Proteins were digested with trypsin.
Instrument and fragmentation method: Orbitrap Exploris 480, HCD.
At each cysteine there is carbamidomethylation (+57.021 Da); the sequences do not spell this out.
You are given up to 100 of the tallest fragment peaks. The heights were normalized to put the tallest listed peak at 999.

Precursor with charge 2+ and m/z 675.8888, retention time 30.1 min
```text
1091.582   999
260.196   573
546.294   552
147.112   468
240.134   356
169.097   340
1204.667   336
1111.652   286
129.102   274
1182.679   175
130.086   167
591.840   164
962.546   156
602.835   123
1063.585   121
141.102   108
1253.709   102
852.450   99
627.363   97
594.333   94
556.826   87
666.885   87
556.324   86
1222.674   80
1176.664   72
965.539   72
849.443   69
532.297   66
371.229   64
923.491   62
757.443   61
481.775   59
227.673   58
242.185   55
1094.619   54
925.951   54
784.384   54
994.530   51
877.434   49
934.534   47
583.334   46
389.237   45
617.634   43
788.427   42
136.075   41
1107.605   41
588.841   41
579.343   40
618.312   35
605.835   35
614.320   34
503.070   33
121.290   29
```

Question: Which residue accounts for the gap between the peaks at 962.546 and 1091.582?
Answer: They sit 129.036 apart, and that matches glutamate (E) (residue mass 129.043).

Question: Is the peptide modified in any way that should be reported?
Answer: No, nothing to report.

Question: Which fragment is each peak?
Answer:
- y1, 147.11
- y2, 260.20
- y3, 389.24
- y7, 757.44
- y10, 1111.65
- y10++, 556.32
- y11, 1182.68
- y11++, 591.84
- y12, 1253.71
- y12++, 627.36
- b2, 169.10
- b3, 240.13
- b6, 594.33
- b10, 962.55
- b10++, 481.78
- b11, 1091.58
- b11++, 546.29
- b12, 1204.67
- b12++, 602.84
- y1-H2O, 129.10
- y1-NH3, 130.09
- y2-H2O, 242.19
- y3-H2O, 371.23
- y10-NH3, 1094.62
- y11-NH3++, 583.33
- a2, 141.10
- a11, 1063.59
- a12, 1176.66
- parent-H2O++, 666.89
- y10++ isotope, 556.83

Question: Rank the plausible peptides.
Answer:
1. PAAPTRPSALELK (prob. 99%)